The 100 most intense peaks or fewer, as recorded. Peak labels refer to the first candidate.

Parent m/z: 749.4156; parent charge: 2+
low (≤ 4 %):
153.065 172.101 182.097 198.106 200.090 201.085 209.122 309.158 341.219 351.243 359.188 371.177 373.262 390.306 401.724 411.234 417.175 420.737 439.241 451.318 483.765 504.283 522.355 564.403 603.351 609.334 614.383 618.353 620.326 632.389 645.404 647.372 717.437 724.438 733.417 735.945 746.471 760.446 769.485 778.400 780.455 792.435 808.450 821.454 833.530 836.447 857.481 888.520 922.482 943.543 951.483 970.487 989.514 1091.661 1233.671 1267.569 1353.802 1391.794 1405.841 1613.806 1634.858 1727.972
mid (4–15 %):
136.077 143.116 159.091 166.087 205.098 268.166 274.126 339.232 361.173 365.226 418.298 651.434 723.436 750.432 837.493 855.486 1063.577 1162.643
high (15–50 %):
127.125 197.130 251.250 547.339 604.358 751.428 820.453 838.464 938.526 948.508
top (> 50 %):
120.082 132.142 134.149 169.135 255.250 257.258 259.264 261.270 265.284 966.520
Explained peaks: 120.08: imm(F), 127.13: tag reporter, 132.14: tag reporter, 134.15: tag reporter, 166.09: y1, 268.17: internal PVA, 390.31: a1, 418.30: b1, 547.34: b2, 604.36: b3, 723.44: a4, 724.44: a4 M+1, 733.42: b4-H2O, 751.43: b4, 820.45: b5-H2O, 821.45: b5-H2O M+1, 838.46: b5, 938.53: a6, 948.51: b6-H2O, 951.48: y9, 966.52: b6, 1063.58: b7, 1162.64: b8, 1233.67: b9
Peptide call: [+304.2071]-LEGFSQPVAVF (confidence 99%)
Elemental formula: C65[13C]7H109N13[15N]2O19; Calculated monoisotopic mass: 1496.8200 Da; Error: -2.2 ppm; Explained intensity: 47%; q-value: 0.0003; Observed mass: 1496.817 Da

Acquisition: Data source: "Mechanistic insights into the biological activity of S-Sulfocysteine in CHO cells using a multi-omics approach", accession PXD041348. organism=Cricetulus griseus. Sample conditions: run type: fraction series; strain: CHO-K1 GS; material: cells; extract: tryptic peptides, high pH reversed-phase fraction; fraction: fraction 3. Cleavage enzyme: trypsin. Analysis was carried out on timsTOF Pro.